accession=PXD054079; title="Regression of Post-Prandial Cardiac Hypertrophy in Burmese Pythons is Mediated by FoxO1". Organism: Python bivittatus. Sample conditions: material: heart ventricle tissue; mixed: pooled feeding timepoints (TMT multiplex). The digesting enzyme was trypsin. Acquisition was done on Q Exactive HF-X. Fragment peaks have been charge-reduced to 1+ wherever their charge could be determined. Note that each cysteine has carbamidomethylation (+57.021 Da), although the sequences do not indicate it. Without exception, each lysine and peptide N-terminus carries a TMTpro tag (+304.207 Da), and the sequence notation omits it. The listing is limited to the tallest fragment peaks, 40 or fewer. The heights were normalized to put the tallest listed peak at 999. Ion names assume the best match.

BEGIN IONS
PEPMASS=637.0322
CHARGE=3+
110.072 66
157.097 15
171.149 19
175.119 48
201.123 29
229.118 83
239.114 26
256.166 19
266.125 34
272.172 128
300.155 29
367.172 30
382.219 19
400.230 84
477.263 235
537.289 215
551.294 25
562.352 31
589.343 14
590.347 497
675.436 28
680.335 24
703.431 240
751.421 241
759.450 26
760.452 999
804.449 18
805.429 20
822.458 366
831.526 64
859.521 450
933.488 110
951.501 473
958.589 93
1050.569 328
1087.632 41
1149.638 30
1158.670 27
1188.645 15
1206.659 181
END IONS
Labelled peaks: y1 +R 175.119, y2 +P 272.172, y3 +Q 400.230, y4 +H 537.289, y6 +LT 751.421, y7 +A 822.458, y8 +E 951.501, y9 +V 1050.569, y10 +V 1149.638, y11 +G 1206.659, b2 +GD 477.263, b3 +L 590.347, b4 +I 703.431, b5 +G 760.452, b6 +V 859.521, b7 +V 958.589, b8 +E 1087.632, b9 +A 1158.670, y3-H2O 382.219, y7-H2O 804.449, y7-NH3 805.429, y8-H2O 933.488, y11-H2O 1188.645, a3 562.352, a4 675.436, a6 831.526, internal GV 157.097, internal DL-CO 201.123, internal DL 229.118, internal TH 239.114, internal GVV 256.166, internal HQ 266.125, internal VEA 300.155, internal THQ 367.172, Imm-H 110.072
Candidate: GDLIGVVEALTHQPR (near certain)
PTMs: only the fixed ones; Chemical formula: C78[13C]7H142N22[15N]2O25; Calculated mass: 1908.0754 Da; Matched intensity: 98%; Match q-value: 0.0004; Source protein: lysophospholipase (PNPLA7, A0A9F2QA22); Position in protein: 661-675